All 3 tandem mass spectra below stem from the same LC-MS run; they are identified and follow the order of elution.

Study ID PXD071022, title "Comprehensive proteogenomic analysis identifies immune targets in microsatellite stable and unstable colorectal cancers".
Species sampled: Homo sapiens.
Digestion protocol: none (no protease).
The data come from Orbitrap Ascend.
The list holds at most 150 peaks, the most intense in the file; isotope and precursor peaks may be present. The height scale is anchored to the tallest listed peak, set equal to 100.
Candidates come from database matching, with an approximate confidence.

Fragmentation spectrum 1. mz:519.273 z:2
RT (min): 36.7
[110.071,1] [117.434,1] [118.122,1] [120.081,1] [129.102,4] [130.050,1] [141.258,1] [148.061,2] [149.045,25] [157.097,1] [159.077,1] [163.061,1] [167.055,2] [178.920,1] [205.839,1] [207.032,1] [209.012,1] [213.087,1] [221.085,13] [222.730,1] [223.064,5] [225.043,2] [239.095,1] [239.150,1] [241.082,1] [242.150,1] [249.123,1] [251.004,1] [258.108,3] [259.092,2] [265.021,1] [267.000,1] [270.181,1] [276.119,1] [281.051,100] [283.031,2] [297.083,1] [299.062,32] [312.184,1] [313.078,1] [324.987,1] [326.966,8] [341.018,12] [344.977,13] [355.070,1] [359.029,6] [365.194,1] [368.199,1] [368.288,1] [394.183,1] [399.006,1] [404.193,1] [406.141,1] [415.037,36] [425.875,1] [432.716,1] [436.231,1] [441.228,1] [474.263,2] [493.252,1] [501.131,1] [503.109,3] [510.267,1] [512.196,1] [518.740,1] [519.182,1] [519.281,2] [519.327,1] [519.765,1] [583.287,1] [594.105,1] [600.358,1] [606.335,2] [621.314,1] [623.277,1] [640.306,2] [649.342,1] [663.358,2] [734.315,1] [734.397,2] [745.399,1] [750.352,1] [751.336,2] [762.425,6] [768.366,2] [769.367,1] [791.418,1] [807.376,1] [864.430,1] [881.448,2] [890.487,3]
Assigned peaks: y1 +E = 148.06; y2 +Q = 276.12; y5 +HAV = 583.29; y6 +G = 640.31; y7 +Q = 768.37; y8 +L = 881.45; y8^2 = 441.23; b2 +GV = 157.10; b3 +L = 270.18; b7 = 663.36; b8 +V = 762.43; b9 +Q = 890.49; y1-H2O = 130.05; y2-H2O = 258.11; y2-NH3 = 259.09; y6-NH3 = 623.28; y7-H2O = 750.35; y7-NH3 = 751.34; y8-NH3 = 864.43; y8-NH3^2 = 432.72; b8-NH3 = 745.40; a2 = 129.10; precursor-H2O^2 = 510.27; Imm-H = 110.07; y7 13C = 769.37
Best match: GVLQGHAVQE (probable, 90%)

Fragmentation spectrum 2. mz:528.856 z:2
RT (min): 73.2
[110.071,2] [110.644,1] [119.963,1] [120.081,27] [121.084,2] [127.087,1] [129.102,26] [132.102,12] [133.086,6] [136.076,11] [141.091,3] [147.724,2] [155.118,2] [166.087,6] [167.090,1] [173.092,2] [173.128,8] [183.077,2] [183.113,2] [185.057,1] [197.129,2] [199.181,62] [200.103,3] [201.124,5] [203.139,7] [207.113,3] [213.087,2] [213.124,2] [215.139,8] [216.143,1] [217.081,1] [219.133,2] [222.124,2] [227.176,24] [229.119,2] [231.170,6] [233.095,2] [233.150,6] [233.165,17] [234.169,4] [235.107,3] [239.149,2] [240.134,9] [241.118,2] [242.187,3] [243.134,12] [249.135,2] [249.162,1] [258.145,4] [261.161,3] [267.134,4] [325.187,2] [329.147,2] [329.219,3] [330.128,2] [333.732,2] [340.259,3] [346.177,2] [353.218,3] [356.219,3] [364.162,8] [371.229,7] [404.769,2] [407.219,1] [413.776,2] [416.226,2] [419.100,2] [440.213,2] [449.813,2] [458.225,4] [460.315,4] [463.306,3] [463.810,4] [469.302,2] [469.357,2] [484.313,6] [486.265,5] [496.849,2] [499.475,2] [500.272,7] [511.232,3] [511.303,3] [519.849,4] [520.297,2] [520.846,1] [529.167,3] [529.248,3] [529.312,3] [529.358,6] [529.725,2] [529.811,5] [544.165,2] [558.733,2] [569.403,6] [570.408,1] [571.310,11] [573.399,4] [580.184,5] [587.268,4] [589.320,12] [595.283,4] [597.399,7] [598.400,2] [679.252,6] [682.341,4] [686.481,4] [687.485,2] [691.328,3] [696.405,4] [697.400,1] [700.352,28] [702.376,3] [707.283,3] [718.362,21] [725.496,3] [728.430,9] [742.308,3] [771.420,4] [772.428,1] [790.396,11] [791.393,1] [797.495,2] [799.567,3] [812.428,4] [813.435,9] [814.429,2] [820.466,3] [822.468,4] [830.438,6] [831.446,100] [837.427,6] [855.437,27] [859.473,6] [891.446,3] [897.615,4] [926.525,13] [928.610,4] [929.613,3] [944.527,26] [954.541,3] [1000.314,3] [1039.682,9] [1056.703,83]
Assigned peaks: y1 +L = 132.10; y2 +V = 231.17; y4 +KT = 460.32; y5 +I = 573.40; y6 +I = 686.48; y7 +L = 799.57; y8 +E = 928.61; b2 +KE = 258.15; b3 +L = 371.23; b4 +I = 484.31; b5 +I = 597.40; b6 +K = 725.50; b7^2 +T = 413.78; b8^2 +V = 463.31; b2-H2O = 240.13; b2-NH3 = 241.12; b3-H2O = 353.22; b7-H2O^2 = 404.77; a5 = 569.40; precursor-H2O^2 = 519.85; precursor = 1056.70; a5 13C = 570.41; b5 13C = 598.40; y6 13C = 687.49; y8 13C = 929.61
Best match: KELIIKTVL (probable, 90%)

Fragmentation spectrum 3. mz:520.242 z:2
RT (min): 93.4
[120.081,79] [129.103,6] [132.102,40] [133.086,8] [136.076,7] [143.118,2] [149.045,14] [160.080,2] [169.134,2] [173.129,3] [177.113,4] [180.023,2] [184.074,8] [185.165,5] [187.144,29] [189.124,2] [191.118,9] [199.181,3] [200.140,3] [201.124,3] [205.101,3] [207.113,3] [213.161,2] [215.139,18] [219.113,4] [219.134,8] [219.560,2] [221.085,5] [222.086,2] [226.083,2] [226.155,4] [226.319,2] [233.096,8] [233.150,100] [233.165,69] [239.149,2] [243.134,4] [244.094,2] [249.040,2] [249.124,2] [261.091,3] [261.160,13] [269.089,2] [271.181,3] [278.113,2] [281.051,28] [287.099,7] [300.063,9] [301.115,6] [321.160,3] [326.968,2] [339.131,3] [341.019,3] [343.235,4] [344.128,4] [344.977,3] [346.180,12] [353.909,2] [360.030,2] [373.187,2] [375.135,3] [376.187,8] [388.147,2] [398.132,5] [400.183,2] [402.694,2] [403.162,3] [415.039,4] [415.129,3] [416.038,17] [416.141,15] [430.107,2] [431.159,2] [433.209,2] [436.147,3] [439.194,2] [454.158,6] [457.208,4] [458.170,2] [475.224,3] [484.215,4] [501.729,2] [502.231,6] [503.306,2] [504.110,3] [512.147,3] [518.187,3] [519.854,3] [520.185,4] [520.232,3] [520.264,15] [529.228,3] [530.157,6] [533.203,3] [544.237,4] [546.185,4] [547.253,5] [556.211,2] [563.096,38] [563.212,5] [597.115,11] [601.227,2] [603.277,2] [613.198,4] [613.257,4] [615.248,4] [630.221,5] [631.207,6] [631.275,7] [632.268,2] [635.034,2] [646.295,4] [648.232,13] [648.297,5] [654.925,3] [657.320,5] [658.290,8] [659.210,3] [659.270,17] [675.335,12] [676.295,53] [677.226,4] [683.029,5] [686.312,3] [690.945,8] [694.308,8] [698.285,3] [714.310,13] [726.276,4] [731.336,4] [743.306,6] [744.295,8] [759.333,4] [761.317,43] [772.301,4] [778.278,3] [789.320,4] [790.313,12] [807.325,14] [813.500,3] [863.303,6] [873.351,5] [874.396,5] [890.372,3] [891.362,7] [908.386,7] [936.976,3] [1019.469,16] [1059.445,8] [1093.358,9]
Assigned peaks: y1 +L = 132.10; y2 +T = 233.15; b2 +FL = 261.16; b3 +D = 376.19; b4 +G = 433.21; b5 +N = 547.25; b6 +E = 676.30; b8 +MT = 908.39; y2-H2O = 215.14; y3-H2O = 346.18; y4-H2O = 475.22; y7-H2O = 761.32; y8-H2O = 874.40; b6-H2O = 658.29; b6-NH3 = 659.27; b7-H2O = 789.32; b7-NH3 = 790.31; b8-H2O = 890.37; b8-NH3 = 891.36; a2 = 233.17; a6 = 648.30; internal MT-CO = 205.10; internal NE-H2O = 226.08; internal MT = 233.10; internal NE = 244.09; internal EM = 261.09; internal DGN = 287.10; internal GNE = 301.12; internal NEM = 375.14; internal LDGN = 400.18; internal DGNE = 416.14; Imm-F = 120.08
Best match: FLDGNEMTL (secure, 99%)